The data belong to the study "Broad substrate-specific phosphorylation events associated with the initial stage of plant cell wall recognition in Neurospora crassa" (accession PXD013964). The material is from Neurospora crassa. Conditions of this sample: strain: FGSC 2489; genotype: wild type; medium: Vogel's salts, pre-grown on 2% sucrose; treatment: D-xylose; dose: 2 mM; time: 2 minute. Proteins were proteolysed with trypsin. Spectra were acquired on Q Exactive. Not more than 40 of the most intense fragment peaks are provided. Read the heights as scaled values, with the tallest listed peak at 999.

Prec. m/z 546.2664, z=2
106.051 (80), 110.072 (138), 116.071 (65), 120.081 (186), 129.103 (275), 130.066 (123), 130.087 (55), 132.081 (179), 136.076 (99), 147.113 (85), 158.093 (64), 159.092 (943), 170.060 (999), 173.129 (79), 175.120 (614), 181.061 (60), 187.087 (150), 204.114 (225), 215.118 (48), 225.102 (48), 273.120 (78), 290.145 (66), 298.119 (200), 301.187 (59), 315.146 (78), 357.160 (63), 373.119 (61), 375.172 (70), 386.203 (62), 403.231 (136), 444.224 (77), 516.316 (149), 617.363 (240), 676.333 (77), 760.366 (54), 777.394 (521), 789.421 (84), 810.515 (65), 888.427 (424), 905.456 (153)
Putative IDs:
#1 WQC(cam)TLLDR	0.99
Elemental formula: C47H74N14O14S; Precursor error: -4.3 ppm; Explained intensity: 55%; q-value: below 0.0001; From protein: Uncharacterized protein (NCU07696, Q7S9K9); Precursor neutral mass: 1090.518 Da
Explained peaks: 158.093 [y1-NH3], 159.092 [imm W], 175.120 [y1], 273.120 [y2-NH3], 290.145 [y2], 298.119 [b2-NH3], 315.146 [b2], 357.160 [internal C(cam)TL-H2O], 375.172 [internal C(cam)TL], 386.203 [y3-NH3], 403.231 [y3], 444.224 [y7-H2O++], 516.316 [y4], 617.363 [y5], 760.366 [y6-NH3], 777.394 [y6], 888.427 [y7-NH3], 905.456 [y7]